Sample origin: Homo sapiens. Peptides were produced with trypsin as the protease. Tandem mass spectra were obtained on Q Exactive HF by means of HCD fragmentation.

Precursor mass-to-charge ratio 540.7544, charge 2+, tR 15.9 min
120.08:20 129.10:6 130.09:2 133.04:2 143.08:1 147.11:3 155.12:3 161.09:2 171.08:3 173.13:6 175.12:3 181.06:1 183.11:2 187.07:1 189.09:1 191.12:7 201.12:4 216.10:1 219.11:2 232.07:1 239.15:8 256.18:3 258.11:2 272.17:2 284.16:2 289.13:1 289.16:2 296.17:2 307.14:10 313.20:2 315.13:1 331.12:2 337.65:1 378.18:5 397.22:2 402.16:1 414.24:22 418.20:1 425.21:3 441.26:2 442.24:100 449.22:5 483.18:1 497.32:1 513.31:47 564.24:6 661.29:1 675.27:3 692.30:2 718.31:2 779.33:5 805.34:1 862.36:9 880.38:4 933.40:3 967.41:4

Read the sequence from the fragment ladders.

The precursor m/z of 540.7544 at charge 2+ translates to a neutral mass of 1079.494 Da.

Stepping through the y ions from the C-terminus, beginning from water plus a proton (19.018):
y1 147.11: +128.09 = K
y2 307.14: +160.03 = C(+57.02)
y3 378.18: +71.04 = A
y4 449.22: +71.04 = A
y5 564.24: +115.02 = D
y6 692.30: +128.06 = Q
y7 779.33: +87.03 = S
y8 880.38: +101.05 = T
y9 967.41: +87.03 = S
Intact peptide (MH+) less the final y ion: 113.09 = L/I

Result: LSTSQDAAC[Carbamidomethyl]K, 1079.492 Da (calculated). The steps do not tell L from I, so the letters chosen there are not shown by the ladders.

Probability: 0.99
Peaks accounted for: 147.11 = y1 | 307.14 = y2 | 378.18 = y3 | 449.22 = y4 | 564.24 = y5 | 692.30 = y6 | 779.33 = y7 | 880.38 = y8 | 967.41 = y9 | 201.12 = b2 | 129.10 = y1-H2O | 130.09 = y1-NH3 | 289.13 = y2-H2O | 675.27 = y6-NH3 | 337.65 = y6-H2O(2+) | 862.36 = y8-H2O | 183.11 = b2-H2O | 284.16 = b3-H2O | 173.13 = a2 | 258.11 = internal DAA | 315.13 = internal QDA | 331.12 = internal SQD | 402.16 = internal SQDA | 133.04 = immonium C(cam)